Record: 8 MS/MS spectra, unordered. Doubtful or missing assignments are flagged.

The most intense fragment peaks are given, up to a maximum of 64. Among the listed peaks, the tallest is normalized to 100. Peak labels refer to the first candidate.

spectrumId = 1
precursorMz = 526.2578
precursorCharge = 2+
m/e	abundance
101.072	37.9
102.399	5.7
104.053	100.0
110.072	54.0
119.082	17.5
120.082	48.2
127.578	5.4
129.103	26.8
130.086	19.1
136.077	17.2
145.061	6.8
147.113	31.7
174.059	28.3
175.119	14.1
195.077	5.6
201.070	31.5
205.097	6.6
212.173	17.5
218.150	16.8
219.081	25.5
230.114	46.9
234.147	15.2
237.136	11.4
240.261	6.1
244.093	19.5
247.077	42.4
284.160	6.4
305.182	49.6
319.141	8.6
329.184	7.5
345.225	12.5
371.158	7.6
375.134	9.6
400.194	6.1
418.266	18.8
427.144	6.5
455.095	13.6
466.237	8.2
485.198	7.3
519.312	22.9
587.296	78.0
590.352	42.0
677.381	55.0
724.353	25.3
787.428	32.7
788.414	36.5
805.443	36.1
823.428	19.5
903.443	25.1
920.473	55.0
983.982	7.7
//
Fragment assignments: 147.113 = y1 | 218.150 = y2 | 305.182 = y3 | 418.266 = y4 | 519.312 = y5 | 590.352 = y6 | 677.381 = y7 | 805.443 = y8 | 920.473 = y9 | 247.077 = b2 | 375.134 = b3 | 129.103 = y1-H2O | 130.086 = y1-NH3 | 787.428 = y8-H2O | 788.414 = y8-NH3 | 903.443 = y9-NH3 | 219.081 = a2 | 244.093 = internal DQ | 101.072 = imm(Q) | 104.053 = imm(M)
Rank 1: MDQSATLSAK
Estimated probability: 99%
Monoisotopic mass: 1050.5016 Da

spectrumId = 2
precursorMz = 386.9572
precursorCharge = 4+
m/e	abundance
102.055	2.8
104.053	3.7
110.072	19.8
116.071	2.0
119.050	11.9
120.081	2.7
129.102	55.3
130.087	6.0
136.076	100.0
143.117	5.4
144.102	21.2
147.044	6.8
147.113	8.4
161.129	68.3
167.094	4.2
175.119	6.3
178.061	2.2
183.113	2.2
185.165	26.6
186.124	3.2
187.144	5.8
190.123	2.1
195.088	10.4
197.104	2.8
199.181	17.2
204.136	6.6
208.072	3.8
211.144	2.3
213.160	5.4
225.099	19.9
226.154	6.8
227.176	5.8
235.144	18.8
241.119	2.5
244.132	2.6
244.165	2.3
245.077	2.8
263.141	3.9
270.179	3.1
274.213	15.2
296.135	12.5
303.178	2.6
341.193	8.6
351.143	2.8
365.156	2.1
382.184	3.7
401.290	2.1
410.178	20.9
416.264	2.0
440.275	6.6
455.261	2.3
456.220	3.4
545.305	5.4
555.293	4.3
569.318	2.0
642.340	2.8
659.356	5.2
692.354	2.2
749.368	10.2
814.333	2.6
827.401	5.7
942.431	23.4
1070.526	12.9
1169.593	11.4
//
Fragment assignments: 147.113 = y1 | 642.340 = b11^2+ | 129.102 = y1-H2O | 130.087 = y1-NH3 | 244.132 = y2-H2O | 183.113 = b2-NH3 | 102.055 = imm(E) | 110.072 = imm(H) | 136.076 = imm(Y)
Rank 1: KAVALHYDEQKDK
Estimated probability: 60%

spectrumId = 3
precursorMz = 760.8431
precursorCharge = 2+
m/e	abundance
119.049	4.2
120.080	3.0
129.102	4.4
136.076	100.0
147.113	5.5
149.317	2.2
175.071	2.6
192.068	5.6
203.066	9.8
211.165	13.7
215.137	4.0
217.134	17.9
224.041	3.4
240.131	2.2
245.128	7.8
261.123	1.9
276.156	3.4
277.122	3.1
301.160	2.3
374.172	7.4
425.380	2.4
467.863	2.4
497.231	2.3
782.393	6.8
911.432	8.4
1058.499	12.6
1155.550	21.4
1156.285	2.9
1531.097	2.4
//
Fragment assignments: 147.113 = y1 | 276.156 = y2 | 782.393 = y6 | 911.432 = y7 | 1058.499 = y8 | 1155.550 = y9 | 203.066 = b2 | 129.102 = y1-H2O | 175.071 = a2 | 217.134 = internal PF-CO | 245.128 = internal PF | 261.123 = internal YP | 374.172 = internal PFE | 120.080 = imm(F) | 136.076 = imm(Y)
Rank 1: SDYPFEYTEIEK
Estimated probability: 99%
Monoisotopic mass: 1519.6719 Da

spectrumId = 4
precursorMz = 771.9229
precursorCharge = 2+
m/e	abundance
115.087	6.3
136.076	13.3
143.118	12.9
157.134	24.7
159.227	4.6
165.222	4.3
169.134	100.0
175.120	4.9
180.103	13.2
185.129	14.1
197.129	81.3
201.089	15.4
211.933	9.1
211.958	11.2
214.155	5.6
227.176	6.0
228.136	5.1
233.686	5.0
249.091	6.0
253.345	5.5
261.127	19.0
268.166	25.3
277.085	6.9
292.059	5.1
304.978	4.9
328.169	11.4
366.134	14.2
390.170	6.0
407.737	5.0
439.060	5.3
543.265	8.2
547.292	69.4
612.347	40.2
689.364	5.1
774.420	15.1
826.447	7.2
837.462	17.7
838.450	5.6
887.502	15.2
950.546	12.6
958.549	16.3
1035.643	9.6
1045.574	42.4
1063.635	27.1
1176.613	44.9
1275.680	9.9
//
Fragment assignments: 547.292 = y5 | 774.420 = y7 | 887.502 = y8 | 958.549 = y9 | 1045.574 = y10 | 1176.613 = y11 | 1275.680 = y12 | 268.166 = b3 | 143.118 = a2 | 328.169 = internal PVM
Rank 1: GLPVMSAINLPAMTK
Estimated probability: 99%
Monoisotopic mass: 1541.8310 Da

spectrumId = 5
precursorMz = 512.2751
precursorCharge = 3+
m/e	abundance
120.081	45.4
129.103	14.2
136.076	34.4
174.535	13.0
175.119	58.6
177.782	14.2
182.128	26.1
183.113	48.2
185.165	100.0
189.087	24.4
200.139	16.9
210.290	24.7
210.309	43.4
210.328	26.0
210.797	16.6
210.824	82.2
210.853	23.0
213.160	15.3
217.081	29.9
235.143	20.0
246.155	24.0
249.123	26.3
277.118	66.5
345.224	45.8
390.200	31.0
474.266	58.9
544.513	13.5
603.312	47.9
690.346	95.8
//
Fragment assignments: 175.119 = y1 | 246.155 = y2 | 345.224 = y3 | 474.266 = y4 | 603.312 = y5 | 690.346 = y6 | 213.160 = b2 | 185.165 = a2 | 189.087 = internal SE-CO | 217.081 = internal SE | 249.123 = internal FE-CO | 277.118 = internal FE | 390.200 = internal LFE | 120.081 = imm(F)
Rank 1: VLFEISGVSEEVAR
Estimated probability: 99%
Monoisotopic mass: 1533.8039 Da

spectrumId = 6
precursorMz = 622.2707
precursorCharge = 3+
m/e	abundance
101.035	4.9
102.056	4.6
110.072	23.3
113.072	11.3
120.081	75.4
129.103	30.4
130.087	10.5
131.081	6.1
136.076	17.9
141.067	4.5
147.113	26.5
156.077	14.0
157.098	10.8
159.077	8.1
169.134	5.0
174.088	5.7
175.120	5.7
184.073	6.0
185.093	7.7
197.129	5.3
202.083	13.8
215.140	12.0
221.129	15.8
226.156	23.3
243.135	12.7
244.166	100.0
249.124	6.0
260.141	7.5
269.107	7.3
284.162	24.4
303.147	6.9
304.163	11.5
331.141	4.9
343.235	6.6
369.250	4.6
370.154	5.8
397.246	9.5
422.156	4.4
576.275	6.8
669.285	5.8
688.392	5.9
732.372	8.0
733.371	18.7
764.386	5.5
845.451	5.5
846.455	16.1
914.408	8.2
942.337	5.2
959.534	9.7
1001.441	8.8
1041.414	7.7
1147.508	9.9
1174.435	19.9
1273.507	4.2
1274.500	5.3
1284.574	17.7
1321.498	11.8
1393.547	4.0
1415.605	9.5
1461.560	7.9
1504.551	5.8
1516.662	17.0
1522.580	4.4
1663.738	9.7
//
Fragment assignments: 175.120 = y1 | 174.088 = y3^2+ | 331.141 = b3 | 1516.662 = y14-H2O | 303.147 = a3 | 102.056 = imm(E)
Rank 1: GC[+71.0371]VC[+71.0371]ITVEDNGPGMDGR
Estimated probability: 45%

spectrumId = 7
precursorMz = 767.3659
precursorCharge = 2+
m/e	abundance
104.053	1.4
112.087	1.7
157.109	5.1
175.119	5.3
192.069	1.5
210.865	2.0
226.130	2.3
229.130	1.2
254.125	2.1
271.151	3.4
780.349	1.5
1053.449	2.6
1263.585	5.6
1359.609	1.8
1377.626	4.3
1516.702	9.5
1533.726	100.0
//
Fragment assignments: 175.119 = y1 | 780.349 = y7 | 1053.449 = y10 | 1263.585 = y12 | 1377.626 = y13 | 271.151 = b2 | 1359.609 = b13 | 157.109 = y1-H2O | 229.130 = y2-NH3 | 254.125 = b2-NH3 | 1533.726 = precursor | 104.053 = imm(M) | 112.087 = imm(R-NH3)
Rank 1: RNPIGSENMTGMAR
Estimated probability: 90%
Monoisotopic mass: 1532.7188 Da

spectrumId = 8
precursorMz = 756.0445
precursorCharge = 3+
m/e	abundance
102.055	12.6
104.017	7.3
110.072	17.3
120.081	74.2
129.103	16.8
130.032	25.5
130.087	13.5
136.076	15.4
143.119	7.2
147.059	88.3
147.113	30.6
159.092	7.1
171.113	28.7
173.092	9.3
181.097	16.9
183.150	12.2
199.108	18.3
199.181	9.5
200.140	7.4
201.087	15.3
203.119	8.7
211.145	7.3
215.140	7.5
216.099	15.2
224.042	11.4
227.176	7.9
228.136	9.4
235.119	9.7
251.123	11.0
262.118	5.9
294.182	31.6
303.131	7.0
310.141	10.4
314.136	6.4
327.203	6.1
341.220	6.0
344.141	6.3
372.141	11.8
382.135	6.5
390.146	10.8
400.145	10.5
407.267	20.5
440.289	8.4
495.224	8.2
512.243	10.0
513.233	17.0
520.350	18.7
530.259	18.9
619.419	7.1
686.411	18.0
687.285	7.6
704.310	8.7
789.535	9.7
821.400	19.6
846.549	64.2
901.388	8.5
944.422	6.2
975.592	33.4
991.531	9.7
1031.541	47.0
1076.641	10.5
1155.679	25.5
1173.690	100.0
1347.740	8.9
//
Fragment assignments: 147.113 = y1 | 294.182 = y2 | 407.267 = y3 | 520.350 = y4 | 619.419 = y5 | 846.549 = y8 | 975.592 = y9 | 1076.641 = y10 | 1173.690 = y11 | 1347.740 = y12 | 303.131 = b4 | 530.259 = b6 | 704.310 = b7 | 129.103 = y1-H2O | 130.087 = y1-NH3 | 1155.679 = y11-H2O | 400.145 = b5-NH3 | 512.243 = b6-H2O | 513.233 = b6-NH3 | 687.285 = b7-NH3 | 901.388 = b10-H2O | 143.119 = internal GL-CO | 171.113 = internal GL | 181.097 = internal PT-H2O | 199.108 = internal PT | 199.181 = internal LL-CO | 200.140 = internal NL-CO | 216.099 = internal TN | 227.176 = internal LL | 228.136 = internal NL | 327.203 = internal GGLV | 390.146 = internal C[+71.0371]GGT | 102.055 = imm(E) | 120.081 = imm(F)
Rank 1: GSGTNLC[+71.0371]GGTC[+71.0371]PTEGGLVLLFK
Estimated probability: 90%

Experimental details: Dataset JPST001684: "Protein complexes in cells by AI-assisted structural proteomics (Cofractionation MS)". The sample comes from Bacillus subtilis subsp. subtilis str. 168. Peptides were produced with trypsin as the protease. Recorded on Q Exactive.